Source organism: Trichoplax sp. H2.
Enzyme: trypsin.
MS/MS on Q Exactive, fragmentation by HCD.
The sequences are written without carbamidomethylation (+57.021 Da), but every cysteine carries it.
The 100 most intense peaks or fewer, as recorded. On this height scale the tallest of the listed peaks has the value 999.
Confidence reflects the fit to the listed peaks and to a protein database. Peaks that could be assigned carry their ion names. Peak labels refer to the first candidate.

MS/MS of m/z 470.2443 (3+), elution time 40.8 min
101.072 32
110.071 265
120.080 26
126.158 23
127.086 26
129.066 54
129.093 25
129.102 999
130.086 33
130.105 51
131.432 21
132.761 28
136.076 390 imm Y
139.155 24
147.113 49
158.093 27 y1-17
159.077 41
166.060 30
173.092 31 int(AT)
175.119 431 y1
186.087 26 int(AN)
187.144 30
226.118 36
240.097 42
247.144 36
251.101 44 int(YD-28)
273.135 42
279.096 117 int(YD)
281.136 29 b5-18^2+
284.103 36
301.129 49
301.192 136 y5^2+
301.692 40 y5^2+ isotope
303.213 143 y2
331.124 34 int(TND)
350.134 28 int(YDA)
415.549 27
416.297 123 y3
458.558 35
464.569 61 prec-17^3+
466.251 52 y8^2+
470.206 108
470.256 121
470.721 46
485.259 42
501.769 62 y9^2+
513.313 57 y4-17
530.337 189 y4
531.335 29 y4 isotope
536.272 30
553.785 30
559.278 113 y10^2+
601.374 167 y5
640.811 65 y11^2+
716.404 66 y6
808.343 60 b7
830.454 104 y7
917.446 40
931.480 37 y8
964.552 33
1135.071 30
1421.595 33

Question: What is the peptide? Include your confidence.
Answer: KYDATNDANLKR
Confidence in the match: 99%

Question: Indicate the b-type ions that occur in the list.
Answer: b7.

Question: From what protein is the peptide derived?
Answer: ERAP1-like C-terminal domain-containing protein (TRIADDRAFT_63532, B3RHX9, Trichoplax adhaerens), residues 127 to 138.